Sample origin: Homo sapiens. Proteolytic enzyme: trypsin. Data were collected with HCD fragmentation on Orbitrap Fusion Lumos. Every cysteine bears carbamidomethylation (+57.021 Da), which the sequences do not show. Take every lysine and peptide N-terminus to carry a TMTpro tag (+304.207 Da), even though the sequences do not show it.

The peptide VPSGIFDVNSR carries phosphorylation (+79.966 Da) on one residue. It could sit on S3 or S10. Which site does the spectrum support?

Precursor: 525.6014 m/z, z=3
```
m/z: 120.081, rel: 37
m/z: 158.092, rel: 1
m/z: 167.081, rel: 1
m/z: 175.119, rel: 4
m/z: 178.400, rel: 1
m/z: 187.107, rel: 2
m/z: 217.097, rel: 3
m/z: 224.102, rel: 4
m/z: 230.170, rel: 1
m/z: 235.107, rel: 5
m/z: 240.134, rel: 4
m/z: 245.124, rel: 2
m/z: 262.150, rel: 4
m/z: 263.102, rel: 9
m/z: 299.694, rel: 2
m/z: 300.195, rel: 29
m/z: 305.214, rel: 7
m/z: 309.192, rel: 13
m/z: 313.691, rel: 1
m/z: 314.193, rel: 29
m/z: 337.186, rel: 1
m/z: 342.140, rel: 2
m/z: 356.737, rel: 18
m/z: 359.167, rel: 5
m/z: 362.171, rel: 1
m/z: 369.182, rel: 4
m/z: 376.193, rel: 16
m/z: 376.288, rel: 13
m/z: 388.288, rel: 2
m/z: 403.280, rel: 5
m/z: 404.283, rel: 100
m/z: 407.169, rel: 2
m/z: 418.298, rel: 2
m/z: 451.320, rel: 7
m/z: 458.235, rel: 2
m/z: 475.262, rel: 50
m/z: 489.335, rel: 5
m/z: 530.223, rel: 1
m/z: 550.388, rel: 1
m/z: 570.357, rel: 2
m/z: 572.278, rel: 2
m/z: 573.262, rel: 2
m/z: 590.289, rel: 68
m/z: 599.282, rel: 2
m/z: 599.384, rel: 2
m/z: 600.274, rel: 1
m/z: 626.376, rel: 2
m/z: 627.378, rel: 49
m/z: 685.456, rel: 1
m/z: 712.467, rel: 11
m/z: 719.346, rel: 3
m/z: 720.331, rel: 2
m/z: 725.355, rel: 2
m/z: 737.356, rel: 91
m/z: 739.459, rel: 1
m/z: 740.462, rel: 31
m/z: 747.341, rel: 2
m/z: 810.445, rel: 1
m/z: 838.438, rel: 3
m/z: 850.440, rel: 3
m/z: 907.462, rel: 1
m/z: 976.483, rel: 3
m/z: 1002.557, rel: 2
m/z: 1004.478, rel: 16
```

S3 accounts for y4+ at 475.262, y5+ at 590.289 and y6+ at 737.356, which S10 cannot do. site: S3 | peptide: VPS(+79.97)GIFDVNSR.

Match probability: 0.99
Annotated peaks:
immonium F 120.081
y1-NH3+ 158.092
y1+ 175.119
FD-CO internal 235.107
y2-NH3+ 245.124
y2+ 262.150
FD internal 263.102
whole tag 305.214
y3-NH3+ 359.167
FDV internal 362.171
y6++ 369.182
y3+ 376.193
a1+ 376.288
b1+ 404.283
y4-NH3+ 458.235
y4+ 475.262
b3-H3PO4+ 570.357
y5-H2O+ 572.278
y5-NH3+ 573.262
y5+ 590.289
b4-H3PO4+ 627.378
y6-H2O+ 719.346
y6-NH3+ 720.331
b4+ 725.355
y6+ 737.356
b5-H3PO4+ 740.462
a5+ 810.445
b5+ 838.438
y7+ 850.440
y8+ 907.462
y9-H3PO4+ 976.483
b7-H3PO4+ 1002.557